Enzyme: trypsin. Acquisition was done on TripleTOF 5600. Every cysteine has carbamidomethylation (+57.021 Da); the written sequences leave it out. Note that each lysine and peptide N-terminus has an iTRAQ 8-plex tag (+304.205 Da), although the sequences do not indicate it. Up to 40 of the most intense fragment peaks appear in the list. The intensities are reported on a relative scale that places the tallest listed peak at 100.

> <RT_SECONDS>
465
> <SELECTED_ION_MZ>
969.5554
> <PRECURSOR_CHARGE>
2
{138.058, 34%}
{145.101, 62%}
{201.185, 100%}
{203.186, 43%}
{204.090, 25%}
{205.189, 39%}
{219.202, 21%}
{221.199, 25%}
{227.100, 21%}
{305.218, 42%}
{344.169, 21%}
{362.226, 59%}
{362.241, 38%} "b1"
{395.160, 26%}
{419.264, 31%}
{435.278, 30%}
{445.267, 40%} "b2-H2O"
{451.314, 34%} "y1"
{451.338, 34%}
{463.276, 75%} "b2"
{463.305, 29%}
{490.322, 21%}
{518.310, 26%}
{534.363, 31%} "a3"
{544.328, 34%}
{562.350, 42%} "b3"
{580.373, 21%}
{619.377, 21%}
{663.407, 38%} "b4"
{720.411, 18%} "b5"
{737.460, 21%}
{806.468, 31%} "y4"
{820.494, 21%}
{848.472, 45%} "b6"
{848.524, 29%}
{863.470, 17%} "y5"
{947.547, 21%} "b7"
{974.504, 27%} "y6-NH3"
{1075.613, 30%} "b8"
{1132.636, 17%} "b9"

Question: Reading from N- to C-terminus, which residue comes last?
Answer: Lysine [K].

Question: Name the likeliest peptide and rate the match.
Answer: GTVTGQVQGPEEK
Confidence: 99%
Alternatives: none in contention

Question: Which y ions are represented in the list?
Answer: y1, y4 and y5.

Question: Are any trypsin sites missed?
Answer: None.